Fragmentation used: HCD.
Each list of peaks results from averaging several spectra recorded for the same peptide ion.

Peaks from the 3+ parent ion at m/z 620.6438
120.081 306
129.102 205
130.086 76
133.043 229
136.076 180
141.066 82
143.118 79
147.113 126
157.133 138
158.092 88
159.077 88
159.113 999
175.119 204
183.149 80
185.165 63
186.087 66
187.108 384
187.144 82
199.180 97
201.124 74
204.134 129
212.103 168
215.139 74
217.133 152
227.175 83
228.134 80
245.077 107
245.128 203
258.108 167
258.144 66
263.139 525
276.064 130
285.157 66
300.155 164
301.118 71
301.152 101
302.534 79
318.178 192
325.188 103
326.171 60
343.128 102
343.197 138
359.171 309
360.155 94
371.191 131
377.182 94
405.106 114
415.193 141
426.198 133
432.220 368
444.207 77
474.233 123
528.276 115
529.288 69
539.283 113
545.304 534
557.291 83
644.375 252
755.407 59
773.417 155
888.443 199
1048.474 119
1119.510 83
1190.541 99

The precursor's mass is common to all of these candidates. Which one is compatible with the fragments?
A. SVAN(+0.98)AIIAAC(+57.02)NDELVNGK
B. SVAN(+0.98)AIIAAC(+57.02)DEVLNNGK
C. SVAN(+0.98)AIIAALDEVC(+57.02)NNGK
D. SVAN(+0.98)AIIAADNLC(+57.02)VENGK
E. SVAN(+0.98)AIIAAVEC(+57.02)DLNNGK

B. Totals of matched b and y ions: 11 for A, 15 for B, 11 for C, 10 for D and 12 for E.

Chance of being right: 0.99
Matched peaks: 129.10 [y1-H2O], 130.09 [y1-NH3], 133.04 [C(cam) immonium], 147.11 [y1], 159.11 [a2], 187.11 [b2], 199.18 [II-CO internal], 204.13 [y2], 227.18 [II internal], 228.13 [LN internal], 245.08 [DE internal], 258.11 [AN(+0.98)A internal], 258.14 [b3], 276.06 [C(+57.02)D internal], 300.16 [N(+0.98)AI internal], 301.15 [y3-NH3], 318.18 [y3], 371.19 [AN(+0.98)AI internal], 405.11 [C(+57.02)DE internal], 415.19 [y4-NH3], 426.20 [b5-H2O], 432.22 [y4], 444.21 [b5], 528.28 [y5-NH3], 529.29 [y5-NH3 13C], 539.28 [b6-H2O], 545.30 [y5], 557.29 [b6], 644.38 [y6], 755.41 [y7-H2O], 773.42 [y7], 888.44 [y8], 1048.47 [y9], 1119.51 [y10], 1190.54 [y11]